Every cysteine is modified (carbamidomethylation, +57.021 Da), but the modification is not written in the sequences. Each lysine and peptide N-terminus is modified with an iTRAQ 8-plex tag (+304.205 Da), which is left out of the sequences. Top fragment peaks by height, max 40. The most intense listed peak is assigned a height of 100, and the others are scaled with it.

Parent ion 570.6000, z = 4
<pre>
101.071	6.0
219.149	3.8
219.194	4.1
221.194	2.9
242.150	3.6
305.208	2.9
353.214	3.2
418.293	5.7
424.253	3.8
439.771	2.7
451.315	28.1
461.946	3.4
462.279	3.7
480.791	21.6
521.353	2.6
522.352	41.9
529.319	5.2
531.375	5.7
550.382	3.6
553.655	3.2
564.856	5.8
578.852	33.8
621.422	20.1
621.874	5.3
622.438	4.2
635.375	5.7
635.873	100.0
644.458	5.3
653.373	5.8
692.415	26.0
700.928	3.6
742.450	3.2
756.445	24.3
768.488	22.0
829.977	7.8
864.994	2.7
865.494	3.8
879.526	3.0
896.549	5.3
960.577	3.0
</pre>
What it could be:
1. RLDITGPVNIQFVAK - high
PTMs: only the fixed ones | Error: +3.8 ppm | Bonds covered: 9 of 14 | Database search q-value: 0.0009 | Source protein: Carbamoyl phosphate synthase arginine-specific large chain (PHATRDRAFT_24195, B7GEG8) | Taxon: Phaeodactylum tricornutum | Precursor neutral mass: 2278.371 Da | Order taken from the database: R1-G6
Marked peaks: 451.315 y1, 522.352 y2, 621.422 y3, 768.488 y4, 896.549 y5, 960.577 b6, 480.791 b6²⁺, 529.319 b7²⁺, 578.852 b8²⁺, 635.873 b9²⁺, 692.415 b10²⁺, 756.445 b11²⁺, 829.977 b12²⁺, 242.150 internal IQ, 424.253 internal PVNI, 101.071 Q immonium

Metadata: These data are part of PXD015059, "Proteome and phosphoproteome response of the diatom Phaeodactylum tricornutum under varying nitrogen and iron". Sample organism: Phaeodactylum tricornutum. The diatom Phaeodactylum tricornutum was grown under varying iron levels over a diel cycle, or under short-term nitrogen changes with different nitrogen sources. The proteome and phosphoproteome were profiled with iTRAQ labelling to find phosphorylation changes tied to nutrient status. Recorded for this sample: material: cells. Proteolysis was carried out with trypsin. Acquired on LTQ Orbitrap Velos.